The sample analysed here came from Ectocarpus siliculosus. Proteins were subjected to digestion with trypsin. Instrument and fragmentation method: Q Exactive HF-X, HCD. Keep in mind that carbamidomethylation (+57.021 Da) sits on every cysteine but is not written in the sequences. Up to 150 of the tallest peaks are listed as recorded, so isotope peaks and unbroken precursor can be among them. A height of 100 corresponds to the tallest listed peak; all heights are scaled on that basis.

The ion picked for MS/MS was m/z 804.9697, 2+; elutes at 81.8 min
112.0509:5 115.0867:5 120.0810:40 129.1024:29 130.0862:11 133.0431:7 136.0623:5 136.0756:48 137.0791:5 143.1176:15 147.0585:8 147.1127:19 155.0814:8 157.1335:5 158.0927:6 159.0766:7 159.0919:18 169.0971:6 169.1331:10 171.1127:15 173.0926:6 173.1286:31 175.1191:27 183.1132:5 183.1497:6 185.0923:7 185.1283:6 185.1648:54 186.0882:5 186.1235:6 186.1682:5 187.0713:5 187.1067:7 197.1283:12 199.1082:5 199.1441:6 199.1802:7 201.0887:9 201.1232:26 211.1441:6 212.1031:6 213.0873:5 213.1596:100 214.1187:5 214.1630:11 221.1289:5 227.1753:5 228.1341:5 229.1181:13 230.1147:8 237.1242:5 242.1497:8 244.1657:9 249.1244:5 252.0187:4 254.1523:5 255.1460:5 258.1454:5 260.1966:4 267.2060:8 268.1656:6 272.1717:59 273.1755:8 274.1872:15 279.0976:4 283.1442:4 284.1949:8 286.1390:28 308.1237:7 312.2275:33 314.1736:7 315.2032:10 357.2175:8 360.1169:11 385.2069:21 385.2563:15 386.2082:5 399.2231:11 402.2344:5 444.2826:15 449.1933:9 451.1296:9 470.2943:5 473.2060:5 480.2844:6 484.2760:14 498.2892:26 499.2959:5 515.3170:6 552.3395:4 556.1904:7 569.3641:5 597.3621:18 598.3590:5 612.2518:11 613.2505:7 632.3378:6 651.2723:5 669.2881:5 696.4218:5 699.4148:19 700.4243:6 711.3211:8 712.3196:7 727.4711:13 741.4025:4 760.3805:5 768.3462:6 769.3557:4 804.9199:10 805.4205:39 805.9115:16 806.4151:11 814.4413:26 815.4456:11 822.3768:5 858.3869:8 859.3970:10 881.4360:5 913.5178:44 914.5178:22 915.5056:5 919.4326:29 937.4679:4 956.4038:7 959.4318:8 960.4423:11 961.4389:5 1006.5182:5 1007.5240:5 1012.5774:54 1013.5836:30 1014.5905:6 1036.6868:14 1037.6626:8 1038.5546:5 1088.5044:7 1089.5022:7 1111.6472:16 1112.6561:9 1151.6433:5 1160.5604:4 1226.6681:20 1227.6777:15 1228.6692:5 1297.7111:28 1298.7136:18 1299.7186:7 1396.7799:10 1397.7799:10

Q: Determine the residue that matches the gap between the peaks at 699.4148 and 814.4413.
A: gap=115.0265; residue=aspartate (D); residue mass=115.0269

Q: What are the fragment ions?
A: 175.1191 y1 +R; 272.1717 y2 +P; 385.2563 y3 +I; 699.4148 y6 +NSI; 814.4413 y7 +D; 913.5178 y8 +V; 1012.5774 y9 +V; 1111.6472 y10 +V; 1226.6681 y11 +D; 1297.7111 y12 +A; 1396.7799 y13 +V; 213.1596 b2 +VL; 312.2275 b3 +V; 498.2892 b5 +AD; 597.3621 b6 +V; 158.0927 y1-17; 255.1460 y2-17; 480.2844 b5-18; 185.1648 a2; 470.2943 a5; 569.3641 a6; 143.1176 internal VA-28; 159.0766 internal AD-28; 171.1127 internal VA; 173.1286 internal SI-28; 183.1132 internal SI-18; 183.1497 internal IP-28; 187.0713 internal AD; 199.1441 internal VV; 199.1802 internal II-28; 201.1232 internal SI; 211.1441 internal IP; 227.1753 internal II; 284.1949 internal LVA; 286.1390 internal VAD; 314.1736 internal DVV; 385.2069 internal VADV; 399.2231 internal LVAD; 186.1682 a2 isotope; 214.1630 b2 isotope; 273.1755 y2 isotope; 386.2082 internal VADV isotope; 499.2959 b5 isotope; 700.4243 y6 isotope; 815.4456 y7 isotope; 914.5178 y8 isotope; 1013.5836 y9 isotope; 1014.5905 y9 2nd isotope; 1112.6561 y10 isotope; 1227.6777 y11 isotope; 1298.7136 y12 isotope; 1299.7186 y12 2nd isotope; 1397.7799 y13 isotope

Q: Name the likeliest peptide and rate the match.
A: VLVADVVVDNSIIPR
Assignment confidence: secure

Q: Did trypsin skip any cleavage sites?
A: Missed sites: 0.

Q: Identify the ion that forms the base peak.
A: m/z 213.1596 is identified as b2, representing the first 2 residues (VL), charge 1+.